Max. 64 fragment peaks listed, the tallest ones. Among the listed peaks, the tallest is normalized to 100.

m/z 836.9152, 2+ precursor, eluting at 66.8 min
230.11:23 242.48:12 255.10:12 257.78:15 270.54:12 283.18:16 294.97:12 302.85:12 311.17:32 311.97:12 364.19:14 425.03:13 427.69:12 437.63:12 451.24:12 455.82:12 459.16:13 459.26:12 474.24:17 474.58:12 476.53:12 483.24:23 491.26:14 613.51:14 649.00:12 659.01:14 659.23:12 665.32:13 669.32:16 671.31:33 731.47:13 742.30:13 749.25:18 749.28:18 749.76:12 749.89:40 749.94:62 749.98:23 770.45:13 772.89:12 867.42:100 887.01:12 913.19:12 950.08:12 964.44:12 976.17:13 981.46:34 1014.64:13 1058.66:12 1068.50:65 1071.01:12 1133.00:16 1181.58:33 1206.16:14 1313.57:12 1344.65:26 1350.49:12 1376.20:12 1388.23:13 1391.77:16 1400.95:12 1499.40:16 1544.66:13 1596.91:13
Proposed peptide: GATVYLSNPTWGNHR
Conf.: 99%
PTMs: none
Formula: C74H109N23O22
Calculated mass: 1671.8118 Da
Share of listed intensity explained: 35%
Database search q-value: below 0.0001
Neutral mass: 1671.816 Da
Residues the ladder does not order: G1-A2, P9-T10, G12-R15
Identified fragments:
y7+	867.42
y9+	1068.50
y8+	981.46
y10+	1181.58
b4-H2O+	311.17
y11+	1344.65
y4+	483.24
b3+	230.11
b5-H2O+	474.24
y5+	669.32
internal TVY	364.19
y8-NH3+	964.44
y13++	772.89

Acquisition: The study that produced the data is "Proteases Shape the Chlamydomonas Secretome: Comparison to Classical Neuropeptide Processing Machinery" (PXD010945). Source species: Chlamydomonas reinhardtii. Sample conditions: material: soluble secretome of mating gametes; extract: SDS-PAGE gel slice, tryptic digest. Proteolysis was carried out with trypsin. The instrument in this experiment was Orbitrap Fusion.